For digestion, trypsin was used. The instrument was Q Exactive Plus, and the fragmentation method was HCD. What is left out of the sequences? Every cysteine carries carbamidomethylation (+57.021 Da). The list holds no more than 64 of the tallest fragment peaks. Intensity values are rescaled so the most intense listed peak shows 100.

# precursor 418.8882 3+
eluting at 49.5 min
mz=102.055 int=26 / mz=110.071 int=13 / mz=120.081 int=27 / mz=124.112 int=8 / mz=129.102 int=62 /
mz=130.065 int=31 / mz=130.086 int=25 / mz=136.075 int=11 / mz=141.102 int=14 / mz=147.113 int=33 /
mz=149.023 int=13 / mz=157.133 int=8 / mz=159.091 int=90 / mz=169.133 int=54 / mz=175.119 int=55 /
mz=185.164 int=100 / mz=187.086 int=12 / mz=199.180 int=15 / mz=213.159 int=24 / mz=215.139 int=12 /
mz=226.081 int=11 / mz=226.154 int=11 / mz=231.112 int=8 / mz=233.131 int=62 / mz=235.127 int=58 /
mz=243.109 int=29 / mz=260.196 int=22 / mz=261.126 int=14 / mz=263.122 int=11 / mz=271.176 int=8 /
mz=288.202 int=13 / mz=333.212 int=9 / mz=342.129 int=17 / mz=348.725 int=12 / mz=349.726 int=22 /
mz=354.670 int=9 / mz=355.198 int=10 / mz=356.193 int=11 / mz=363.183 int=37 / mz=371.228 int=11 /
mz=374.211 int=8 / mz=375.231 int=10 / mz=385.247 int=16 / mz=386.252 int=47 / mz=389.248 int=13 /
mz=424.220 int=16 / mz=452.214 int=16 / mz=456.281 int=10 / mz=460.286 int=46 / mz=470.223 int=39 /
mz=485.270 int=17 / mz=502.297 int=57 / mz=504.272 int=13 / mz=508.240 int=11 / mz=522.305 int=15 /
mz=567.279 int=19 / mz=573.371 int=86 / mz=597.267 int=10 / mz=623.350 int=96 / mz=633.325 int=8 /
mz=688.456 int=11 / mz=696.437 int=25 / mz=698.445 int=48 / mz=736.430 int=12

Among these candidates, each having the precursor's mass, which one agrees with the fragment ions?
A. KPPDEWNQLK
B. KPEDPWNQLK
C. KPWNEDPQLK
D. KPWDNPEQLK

Option B, KPEDPWNQLK.

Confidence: very high, 99%
What each peak is: {"immonium E": 102.055, "y1-H2O": 129.102, "y1-NH3": 130.086, "y1": 147.113, "immonium W": 159.091, "b2": 226.154, "y2": 260.196, "PED internal": 342.129, "b3": 355.198, "NQL internal": 356.193, "y3-NH3": 371.228, "b4-H2O": 452.214, "b4": 470.223, "y4-NH3": 485.270, "y4": 502.297, "b5": 567.279}